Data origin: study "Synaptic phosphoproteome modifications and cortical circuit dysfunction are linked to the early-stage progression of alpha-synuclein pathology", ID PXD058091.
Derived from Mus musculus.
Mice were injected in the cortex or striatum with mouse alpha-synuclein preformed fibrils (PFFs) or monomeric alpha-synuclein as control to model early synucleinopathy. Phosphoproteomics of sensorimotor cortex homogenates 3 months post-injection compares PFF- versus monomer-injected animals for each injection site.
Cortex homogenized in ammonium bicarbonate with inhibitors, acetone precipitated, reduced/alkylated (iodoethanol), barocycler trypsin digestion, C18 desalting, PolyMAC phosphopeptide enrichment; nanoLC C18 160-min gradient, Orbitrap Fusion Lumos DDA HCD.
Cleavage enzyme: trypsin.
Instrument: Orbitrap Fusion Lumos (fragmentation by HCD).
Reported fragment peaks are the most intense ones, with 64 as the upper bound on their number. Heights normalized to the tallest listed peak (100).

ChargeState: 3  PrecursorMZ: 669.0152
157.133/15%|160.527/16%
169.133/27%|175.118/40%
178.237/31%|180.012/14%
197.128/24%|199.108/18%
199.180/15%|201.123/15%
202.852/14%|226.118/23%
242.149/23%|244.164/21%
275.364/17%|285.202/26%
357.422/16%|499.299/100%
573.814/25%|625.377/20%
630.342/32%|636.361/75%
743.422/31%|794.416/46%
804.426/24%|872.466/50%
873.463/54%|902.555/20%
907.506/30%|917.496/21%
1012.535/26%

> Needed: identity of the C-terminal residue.
It is arginine (R).

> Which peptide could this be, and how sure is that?
- RKPS(ph)LDDLKELMPAVGR	99%

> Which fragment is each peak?
499.30 y5; 636.36 prec-H3PO4+++; 873.46 y8 isotope; 872.47 y8; 794.42 b7-H3PO4; 175.12 y1; 630.34 y6; 743.42 y7; 907.51 b8-H3PO4; 285.20 b2

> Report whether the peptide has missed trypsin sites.
The peptide has 2, after R1 and K9.